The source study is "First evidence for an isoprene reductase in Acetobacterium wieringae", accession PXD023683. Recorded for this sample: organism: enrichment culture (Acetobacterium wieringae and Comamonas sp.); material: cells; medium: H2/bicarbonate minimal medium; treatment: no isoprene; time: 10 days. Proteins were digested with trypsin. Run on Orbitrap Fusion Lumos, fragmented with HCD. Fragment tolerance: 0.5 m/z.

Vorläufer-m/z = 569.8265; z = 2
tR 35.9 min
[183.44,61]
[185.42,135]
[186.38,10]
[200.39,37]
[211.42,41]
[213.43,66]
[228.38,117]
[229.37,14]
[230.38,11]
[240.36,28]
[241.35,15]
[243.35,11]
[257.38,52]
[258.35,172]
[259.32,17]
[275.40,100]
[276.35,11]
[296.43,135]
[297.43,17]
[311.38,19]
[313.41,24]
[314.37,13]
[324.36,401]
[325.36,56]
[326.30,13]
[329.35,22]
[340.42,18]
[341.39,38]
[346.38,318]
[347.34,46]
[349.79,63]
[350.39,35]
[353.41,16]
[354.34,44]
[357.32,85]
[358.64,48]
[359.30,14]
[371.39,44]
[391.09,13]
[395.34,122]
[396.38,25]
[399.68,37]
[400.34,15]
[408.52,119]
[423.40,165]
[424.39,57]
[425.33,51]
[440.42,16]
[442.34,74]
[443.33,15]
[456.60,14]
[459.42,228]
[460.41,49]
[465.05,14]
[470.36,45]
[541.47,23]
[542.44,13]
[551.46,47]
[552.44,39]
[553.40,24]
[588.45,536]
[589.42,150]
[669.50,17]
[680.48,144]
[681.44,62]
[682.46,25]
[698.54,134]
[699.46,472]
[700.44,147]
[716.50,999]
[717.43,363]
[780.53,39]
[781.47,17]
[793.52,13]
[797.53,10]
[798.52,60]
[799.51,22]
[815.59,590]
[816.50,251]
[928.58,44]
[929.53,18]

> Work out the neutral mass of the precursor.
Computed: 1137.638 Da. Method: (m/z − 1.00728) × 2.

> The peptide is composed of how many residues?
Peptide length = 10 residues.

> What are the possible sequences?
(pyro)-QVIVQEIAQK
Est. probability: 99%

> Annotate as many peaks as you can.
y2-NH3+	258.35
y2+	275.40
a3+	296.43
b3+	324.36
y3-NH3+	329.35
y3+	346.38
a4+	395.34
y7++	408.52
b4+	423.40
b4+ isotope	424.39
y4-NH3+	442.34
y4-NH3+ isotope	443.33
y4+	459.42
y4+ isotope	460.41
b5+	551.46
y5+	588.45
y5+ isotope	589.42
b6+	680.48
b6+ isotope	681.44
y6-H2O+	698.54
y6-NH3+	699.46
y6-NH3+ isotope	700.44
y6+	716.50
y6+ isotope	717.43
y7-NH3+	798.52
y7-NH3+ isotope	799.51
y7+	815.59
y7+ isotope	816.50
y8+	928.58
y8+ isotope	929.53